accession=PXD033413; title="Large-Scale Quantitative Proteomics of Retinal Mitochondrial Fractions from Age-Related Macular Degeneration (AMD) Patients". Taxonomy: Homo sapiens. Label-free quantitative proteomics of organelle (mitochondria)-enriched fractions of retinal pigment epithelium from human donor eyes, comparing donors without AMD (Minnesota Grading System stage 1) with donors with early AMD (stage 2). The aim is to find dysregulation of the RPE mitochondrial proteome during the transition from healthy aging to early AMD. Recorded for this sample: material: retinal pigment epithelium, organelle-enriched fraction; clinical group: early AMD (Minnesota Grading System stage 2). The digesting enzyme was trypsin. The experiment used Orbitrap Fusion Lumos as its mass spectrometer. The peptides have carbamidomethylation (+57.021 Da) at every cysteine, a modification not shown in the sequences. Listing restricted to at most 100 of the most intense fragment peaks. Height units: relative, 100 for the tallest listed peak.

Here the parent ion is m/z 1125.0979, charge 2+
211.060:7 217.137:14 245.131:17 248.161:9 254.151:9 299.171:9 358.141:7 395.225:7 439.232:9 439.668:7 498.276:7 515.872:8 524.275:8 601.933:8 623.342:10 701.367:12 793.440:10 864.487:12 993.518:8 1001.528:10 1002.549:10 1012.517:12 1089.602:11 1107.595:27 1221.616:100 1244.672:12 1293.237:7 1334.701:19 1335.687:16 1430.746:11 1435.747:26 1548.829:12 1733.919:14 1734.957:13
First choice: LMISAGQLTLPMEAGLVEFTK
Conf.: 99%
Chemical formula: C101H169N23O30S2
Theoretical neutral mass: 2248.1847 Da
Bonds covered: 13 of 20
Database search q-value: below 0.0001
Source protein: Lysophosphatidylcholine acyltransferase 2 (LPCAT2, Q7L5N7)
Organism: Homo sapiens
Neutral mass: 2248.181 Da
Order not shown by the fragments: L1-M2, I3-A5, G6-Q7, P11-M12, G15-L16, T20-K21
Fragment matches: y2 (248.161), y3 (395.225), y4 (524.275), y5 (623.342), y7 (793.440), y8 (864.487), y9 (993.518), y11 (1221.616), y12 (1334.701), y13 (1435.747), y14 (1548.829), y16 (1733.919), b2 (245.131), b7 (701.367), b5-H2O (498.276), a2 (217.137), internal GQL (299.171), internal PME (358.141)